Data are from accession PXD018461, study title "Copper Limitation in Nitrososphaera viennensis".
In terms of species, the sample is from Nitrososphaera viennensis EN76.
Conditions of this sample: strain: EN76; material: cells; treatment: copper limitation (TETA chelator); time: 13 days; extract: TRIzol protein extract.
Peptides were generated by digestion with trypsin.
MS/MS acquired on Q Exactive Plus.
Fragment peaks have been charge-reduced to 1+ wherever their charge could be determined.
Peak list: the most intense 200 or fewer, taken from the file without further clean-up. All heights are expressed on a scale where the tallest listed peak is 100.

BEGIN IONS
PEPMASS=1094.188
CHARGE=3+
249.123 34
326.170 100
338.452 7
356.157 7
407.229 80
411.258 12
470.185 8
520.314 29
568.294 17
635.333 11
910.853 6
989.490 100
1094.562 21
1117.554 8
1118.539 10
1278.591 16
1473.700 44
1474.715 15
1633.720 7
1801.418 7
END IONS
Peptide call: EFPLDLEGQTIEFKC(+57.02)PVC(+57.02)GAPGEADLPYK - fairly confident, 90%
Mods: carbamidomethylation on C15 and carbamidomethylation on C18
Chemical formula: C147H222N34O47S2
Calculated monoisotopic mass: 3279.5468 Da
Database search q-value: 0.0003
Protein: Uncharacterized protein (NVIE_013430, A0A060HJX4)
Protein's organism: Nitrososphaera viennensis
Neutral mass: 3279.542 Da
Residues whose order the peaks leave open: E1-K14, P16-C18, G19-A20, P21-A24, P27-K29
Annotated peaks: 407.229 (y3 +PYK) | 520.314 (y4 +L) | 635.333 (y5 +D) | 989.490 (y9) | 1117.554 (y11 +GA) | 1473.700 (y14 +PVC(+57.02)) | 1633.720 (y15 +C(+57.02)) | 356.157 (b3-H2O) | 249.123 (a2) | 326.170 (internal PLD) | 470.185 (internal PGEAD) | 568.294 (internal PLDLE) | 1474.715 (y14 M+1)